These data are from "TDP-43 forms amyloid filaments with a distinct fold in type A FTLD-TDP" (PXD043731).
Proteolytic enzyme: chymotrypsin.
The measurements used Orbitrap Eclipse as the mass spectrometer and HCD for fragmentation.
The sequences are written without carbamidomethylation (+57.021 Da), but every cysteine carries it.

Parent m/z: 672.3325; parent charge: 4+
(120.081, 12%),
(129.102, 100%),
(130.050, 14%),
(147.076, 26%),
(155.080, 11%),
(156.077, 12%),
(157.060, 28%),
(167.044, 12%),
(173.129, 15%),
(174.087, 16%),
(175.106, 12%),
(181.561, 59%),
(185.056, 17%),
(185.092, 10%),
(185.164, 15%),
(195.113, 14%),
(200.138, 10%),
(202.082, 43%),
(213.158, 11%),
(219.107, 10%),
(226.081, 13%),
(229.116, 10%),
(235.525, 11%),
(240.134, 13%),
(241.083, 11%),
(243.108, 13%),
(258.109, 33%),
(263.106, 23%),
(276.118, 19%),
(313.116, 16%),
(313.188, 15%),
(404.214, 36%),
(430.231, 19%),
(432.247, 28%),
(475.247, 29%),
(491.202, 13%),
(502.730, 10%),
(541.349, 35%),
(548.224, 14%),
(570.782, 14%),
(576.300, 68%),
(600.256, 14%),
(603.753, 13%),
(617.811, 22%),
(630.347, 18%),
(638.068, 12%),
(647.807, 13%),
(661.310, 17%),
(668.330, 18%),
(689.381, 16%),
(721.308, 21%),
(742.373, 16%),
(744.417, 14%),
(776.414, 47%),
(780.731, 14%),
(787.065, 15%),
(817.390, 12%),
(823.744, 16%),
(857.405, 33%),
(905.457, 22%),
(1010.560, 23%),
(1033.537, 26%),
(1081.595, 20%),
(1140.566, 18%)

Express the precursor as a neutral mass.
The expression (m/z − 1.00728) × 4 evaluates to 2685.301 Da.

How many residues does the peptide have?
It contains 23 residues.

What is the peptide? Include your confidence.
SNQNSDCKQHIEVLKESLTAKEQ
ID confidence: almost certain

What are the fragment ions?
147.076 y1 +Q | 276.118 y2 +E | 404.214 y3 +K | 475.247 y4 +A | 576.300 y5 +T | 689.381 y6 +L | 776.414 y7 +S | 905.457 y8 +E | 744.417 y13^2 | 202.082 b2 +SN | 721.308 b12^2 | 130.050 y1-NH3 | 258.109 y2-H2O | 185.056 b2-NH3 | 313.116 b3-NH3 | 174.087 a2 | 430.231 int(TAKE)

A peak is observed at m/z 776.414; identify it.
mz=776.414; ion=y7; description=the last 7 residues (SLTAKEQ), charge 1+

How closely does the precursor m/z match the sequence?
Calculation gives m/z 672.3330, hence an error of -0.7 ppm.

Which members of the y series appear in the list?
y1, y2, y3, y4, y5, y6, y7, y8 and y13.

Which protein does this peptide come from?
ERC protein 2 (ERC2, O15083), residues 461 to 483.